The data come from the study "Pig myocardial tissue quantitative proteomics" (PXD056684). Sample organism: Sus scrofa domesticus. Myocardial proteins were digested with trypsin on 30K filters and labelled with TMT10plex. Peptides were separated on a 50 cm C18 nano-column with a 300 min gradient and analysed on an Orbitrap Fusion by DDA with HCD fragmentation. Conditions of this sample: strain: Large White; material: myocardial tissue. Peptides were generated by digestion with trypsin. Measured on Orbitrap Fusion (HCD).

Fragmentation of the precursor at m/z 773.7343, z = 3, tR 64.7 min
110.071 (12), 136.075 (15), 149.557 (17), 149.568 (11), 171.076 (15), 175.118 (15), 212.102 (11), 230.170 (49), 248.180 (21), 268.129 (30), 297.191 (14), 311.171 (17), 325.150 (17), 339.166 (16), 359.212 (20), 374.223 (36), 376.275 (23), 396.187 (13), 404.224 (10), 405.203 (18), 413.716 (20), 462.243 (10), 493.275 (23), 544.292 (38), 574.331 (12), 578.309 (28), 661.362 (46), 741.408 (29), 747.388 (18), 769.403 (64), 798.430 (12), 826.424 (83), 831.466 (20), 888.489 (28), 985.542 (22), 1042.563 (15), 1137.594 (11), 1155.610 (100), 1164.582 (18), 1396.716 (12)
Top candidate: [TMT6plex]-GSP[Oxidation]GPQGPP[Oxidation]GAP[Oxidation]GPGGISGITGAR
Probability correct: 0.75
Observed mass: 2318.181 Da
Ions assigned:
110.071 12 ?
136.075 15 ?
149.557 17 ?
149.568 11 ?
171.076 15 internal P[Oxidation]G
175.118 15 y1
212.102 11 internal GPG
230.170 49 tag ion
248.180 21 ?
268.129 30 internal P[Oxidation]GP
297.191 14 ?
311.171 17 ?
325.150 17 internal GPP[Oxidation]G
339.166 16 internal PP[Oxidation]GA
359.212 20 ?
374.223 36 b2
376.275 23 ?
396.187 13 internal P[Oxidation]GPQ
404.224 10 y4
405.203 18 ?
413.716 20 ?
462.243 10 ?
493.275 23 y11++
544.292 38 b4
574.331 12 y6
578.309 28 y13++
661.362 46 y7
741.408 29 a6
747.388 18 y17++
769.403 64 b6
798.430 12 a7
826.424 83 b7
831.466 20 y9
888.489 28 y10
985.542 22 y11
1042.563 15 y12
1137.594 11 y13-H2O
1155.610 100 y13
1164.582 18 b11
1396.716 12 y16